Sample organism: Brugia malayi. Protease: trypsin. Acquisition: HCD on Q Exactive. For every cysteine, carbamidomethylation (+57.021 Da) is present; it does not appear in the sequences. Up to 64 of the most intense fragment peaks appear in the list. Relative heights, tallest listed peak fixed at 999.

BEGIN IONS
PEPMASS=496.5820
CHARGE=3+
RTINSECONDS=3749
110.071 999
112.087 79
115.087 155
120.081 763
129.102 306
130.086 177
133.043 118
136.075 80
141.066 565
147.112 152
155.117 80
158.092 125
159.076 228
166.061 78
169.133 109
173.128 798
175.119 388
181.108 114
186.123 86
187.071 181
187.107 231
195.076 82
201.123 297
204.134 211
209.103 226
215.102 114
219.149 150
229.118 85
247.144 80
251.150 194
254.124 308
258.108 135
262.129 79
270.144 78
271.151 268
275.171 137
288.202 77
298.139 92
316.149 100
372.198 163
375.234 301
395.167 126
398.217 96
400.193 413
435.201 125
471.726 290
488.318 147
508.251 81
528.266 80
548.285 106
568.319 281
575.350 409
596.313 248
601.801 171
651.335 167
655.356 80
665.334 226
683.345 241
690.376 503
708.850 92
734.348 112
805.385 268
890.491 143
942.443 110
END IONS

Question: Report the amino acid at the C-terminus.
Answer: Lysine, written K.

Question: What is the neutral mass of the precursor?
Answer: 1486.724 Da = 3 × (m/z − 1.00728).

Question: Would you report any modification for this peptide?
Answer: No.

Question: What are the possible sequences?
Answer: ADVFLHAADLCAGK
Certainty: 99%

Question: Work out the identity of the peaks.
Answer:
immonium H	110.071
immonium F	120.081
y1-H2O	129.102
y1-NH3	130.086
immonium C(cam)	133.043
y1	147.112
a2	159.076
y2-H2O	186.123
b2	187.071
y2-NH3	187.107
y2	204.134
internal-AAD	258.108
y3	275.171
internal-HAAD	395.167
internal-FLH	398.217
y4	435.201
y9²⁺	471.726
y10²⁺	528.266
y5	548.285
y11²⁺	601.801
y12²⁺	651.335
a6	655.356
b6-H2O	665.334
b6	683.345
y13²⁺	708.850
y7	734.348
y8	805.385
y9	942.443
Further peaks fit a co-eluting peptide: NREPVSLDSLSIR (3+, m/z 495.94): y1 175.119, b2 271.151, y2 288.202, y3 375.234, b3 400.193, y4 488.318, y5 575.350, b5 596.313, y6 690.376, y8 890.491